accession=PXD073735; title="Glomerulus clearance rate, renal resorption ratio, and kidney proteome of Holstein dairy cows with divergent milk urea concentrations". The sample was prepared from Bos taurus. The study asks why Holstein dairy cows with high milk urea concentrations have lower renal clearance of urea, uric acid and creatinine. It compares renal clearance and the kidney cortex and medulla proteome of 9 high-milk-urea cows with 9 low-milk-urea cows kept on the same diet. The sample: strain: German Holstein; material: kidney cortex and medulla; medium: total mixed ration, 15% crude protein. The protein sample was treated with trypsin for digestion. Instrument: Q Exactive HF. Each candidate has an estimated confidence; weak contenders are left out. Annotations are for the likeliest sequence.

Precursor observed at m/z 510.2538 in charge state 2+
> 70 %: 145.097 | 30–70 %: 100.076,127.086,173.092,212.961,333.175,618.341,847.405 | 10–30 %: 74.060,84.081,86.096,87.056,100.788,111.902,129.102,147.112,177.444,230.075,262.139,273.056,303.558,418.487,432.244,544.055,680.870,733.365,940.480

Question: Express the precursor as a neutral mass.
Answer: 1018.493 Da, the result of (m/z minus 1.00728) times 2.

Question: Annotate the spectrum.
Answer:
y1 +K	147.112
y2 +D	262.139
y3 +A	333.175
y4 +V	432.244
y6 +SV	618.341
y7 +D	733.365
y8 +N	847.405
b2 +AT	173.092
y1-H2O	129.102
a2	145.097
internal-ND	230.075
imm. T	74.060
imm. K-NH3	84.081
imm. N	87.056

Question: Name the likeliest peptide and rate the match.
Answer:
* ATNDSVVADK, almost certain, 99%

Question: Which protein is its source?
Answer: Proteasome subunit beta type-10 (PSMB10, Q3T0T1), residues 59 to 68; it is shared, with other genes numbering 1.